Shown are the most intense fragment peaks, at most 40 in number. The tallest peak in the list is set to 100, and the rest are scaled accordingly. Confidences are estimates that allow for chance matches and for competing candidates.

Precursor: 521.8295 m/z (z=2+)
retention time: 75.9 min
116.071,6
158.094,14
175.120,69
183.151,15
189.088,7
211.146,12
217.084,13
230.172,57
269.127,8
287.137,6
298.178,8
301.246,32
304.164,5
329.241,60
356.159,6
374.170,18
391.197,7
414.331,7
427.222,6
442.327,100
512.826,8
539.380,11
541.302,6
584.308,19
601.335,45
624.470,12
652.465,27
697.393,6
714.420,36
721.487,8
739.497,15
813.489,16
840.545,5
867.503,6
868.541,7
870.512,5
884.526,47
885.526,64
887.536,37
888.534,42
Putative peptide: [TMT6plex]-VLPISER - 99%
Precursor error: +5.7 ppm
Intensity explained: 72%
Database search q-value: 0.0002
Taxon: Desulfitobacterium hafniense
Observed mass: 1041.644 Da
Identified fragments: 158.09 is y1-NH3, 175.12 is y1, 183.15 is int. LP-CO, 189.09 is int. SE-CO, 211.15 is int. LP, 217.08 is int. SE, 230.17 is whole tag, 287.14 is y2-NH3, 298.18 is int. PIS, 301.25 is a1, 304.16 is y2, 329.24 is b1, 374.17 is y3-NH3, 391.20 is y3, 414.33 is a2, 427.22 is int. PISE, 442.33 is b2, 512.83 is precursor-H2O^2, 539.38 is b3, 584.31 is y5-NH3, 601.34 is y5, 624.47 is a4, 652.47 is b4, 697.39 is y6-NH3, 714.42 is y6, 721.49 is b5-H2O, 739.50 is b5, 840.55 is a6, 868.54 is b6

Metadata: Sample: Desulfitobacterium hafniense DCB-2. Experimental condition: strain: DCB-2; material: cells; extract: OFF-Gel peptide fraction; fraction: 07. Peptides were generated by digestion with trypsin. The measurements used Orbitrap Fusion Lumos as the mass spectrometer and HCD for fragmentation.